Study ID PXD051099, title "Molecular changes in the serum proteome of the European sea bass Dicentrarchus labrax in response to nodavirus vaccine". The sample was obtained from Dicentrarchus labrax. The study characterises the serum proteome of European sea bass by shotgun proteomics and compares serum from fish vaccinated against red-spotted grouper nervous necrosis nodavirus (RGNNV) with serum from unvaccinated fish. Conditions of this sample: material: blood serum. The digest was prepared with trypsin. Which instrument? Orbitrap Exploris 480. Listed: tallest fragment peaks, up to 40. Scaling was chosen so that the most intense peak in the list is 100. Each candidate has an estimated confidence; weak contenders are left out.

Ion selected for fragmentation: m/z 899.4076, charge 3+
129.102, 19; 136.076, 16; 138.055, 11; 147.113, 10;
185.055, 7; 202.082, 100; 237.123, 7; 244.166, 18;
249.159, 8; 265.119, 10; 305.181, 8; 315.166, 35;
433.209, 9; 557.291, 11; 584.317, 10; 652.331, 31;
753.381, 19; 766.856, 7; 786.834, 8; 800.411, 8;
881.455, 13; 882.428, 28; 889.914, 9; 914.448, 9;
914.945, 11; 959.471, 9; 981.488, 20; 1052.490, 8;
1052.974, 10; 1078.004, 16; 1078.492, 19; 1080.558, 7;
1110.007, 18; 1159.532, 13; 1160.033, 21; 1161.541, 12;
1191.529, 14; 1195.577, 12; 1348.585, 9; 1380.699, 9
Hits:
1. SNLYDM(+15.99)EASM(+15.99)AAGKDVVETPSYSAK (99%)
PTMs: oxidation on M6 and oxidation on M10; Calculated monoisotopic mass: 2695.1993 Da; Mass error: +0.6 ppm; Bonds covered: 14 of 24; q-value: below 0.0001; From protein: Vitellogenin domain-containing protein (apobb.1, A0A8C4GX89); Position in protein: 1317-1341; Taxon: Dicentrarchus labrax; Precursor neutral mass: 2695.201 Da
Labelled peaks:
- 129.102: y1-18
- 136.076: imm(Y)
- 147.113: y1
- 185.055: b2-17
- 202.082: b2
- 305.181: y3
- 315.166: b3
- 433.209: y8-17^2
- 652.331: y6
- 753.381: y7
- 882.428: y8
- 914.448: y18^2
- 914.945: y18^2+i
- 981.488: y9
- 1052.490: y20^2
- 1078.004: y21-64^2
- 1080.558: y10
- 1110.007: y21^2
- 1159.532: y22-64^2
- 1160.033: y22-64^2+i
- 1191.529: y22^2
- 1195.577: y11
- 1380.699: y13